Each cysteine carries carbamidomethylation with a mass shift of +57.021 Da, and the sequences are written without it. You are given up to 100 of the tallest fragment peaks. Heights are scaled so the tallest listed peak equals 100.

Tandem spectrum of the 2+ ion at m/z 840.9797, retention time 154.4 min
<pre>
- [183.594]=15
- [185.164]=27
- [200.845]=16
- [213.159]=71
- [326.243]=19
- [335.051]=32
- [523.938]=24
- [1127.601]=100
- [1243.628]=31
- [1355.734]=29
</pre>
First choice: LVLIDPSTLNTLPER
P(correct): 60%
Next best: another sequence or form (40%)
Neutral mass: 1679.945 Da
Marked peaks: 185.164 = a2, 213.159 = b2, 326.243 = b3, 1127.601 = y10, 1355.734 = y12

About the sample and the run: Conditions of this sample: organism: Synechococcus sp; material: cells; medium: Aquil synthetic seawater. Peptides were produced with trypsin as the protease. MS used: Q Exactive.